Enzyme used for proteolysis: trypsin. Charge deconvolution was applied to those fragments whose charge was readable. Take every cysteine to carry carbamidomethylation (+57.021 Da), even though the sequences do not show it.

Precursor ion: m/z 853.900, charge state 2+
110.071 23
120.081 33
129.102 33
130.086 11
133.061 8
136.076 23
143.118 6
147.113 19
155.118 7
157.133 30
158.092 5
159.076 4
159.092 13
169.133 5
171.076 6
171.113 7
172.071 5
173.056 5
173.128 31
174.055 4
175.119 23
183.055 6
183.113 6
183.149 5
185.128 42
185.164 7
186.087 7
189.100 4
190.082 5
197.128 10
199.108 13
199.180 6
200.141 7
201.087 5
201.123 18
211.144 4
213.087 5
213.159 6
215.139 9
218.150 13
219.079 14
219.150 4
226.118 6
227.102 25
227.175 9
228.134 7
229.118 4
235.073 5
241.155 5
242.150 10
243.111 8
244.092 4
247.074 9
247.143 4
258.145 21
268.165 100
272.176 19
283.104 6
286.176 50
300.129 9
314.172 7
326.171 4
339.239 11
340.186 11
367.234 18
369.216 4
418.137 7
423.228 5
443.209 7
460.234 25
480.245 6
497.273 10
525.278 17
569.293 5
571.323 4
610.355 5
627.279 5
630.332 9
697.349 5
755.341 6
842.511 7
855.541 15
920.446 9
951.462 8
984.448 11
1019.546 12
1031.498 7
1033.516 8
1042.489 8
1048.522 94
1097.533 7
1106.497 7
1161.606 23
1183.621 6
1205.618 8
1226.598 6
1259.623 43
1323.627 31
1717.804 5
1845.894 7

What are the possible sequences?
DMNGQLPSSFGLPMGR, 0.99

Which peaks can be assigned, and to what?
120.081	F immonium
158.092	y1-NH3+
175.119	y1+
219.079	a2+
247.074	b2+
268.165	internal GLP
300.129	internal NGQ
418.137	b4+
443.209	y4-NH3+
460.234	y4+
630.332	y6+
951.462	y9+
1031.498	y10-NH3+
1048.522	y10+
1161.606	y11+

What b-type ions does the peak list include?
b2 and b4.

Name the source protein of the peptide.
Titin isoform X1 (LOC118268988, A0A9R0D4E1, Spodoptera frugiperda), residues 420 to 435 (shared; other genes: 1).

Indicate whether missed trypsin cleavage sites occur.
Missed sites: 0.

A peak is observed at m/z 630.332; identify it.
m/z 630.332 is identified as y6+, representing the last 6 residues (GLPMGR), charge 1+.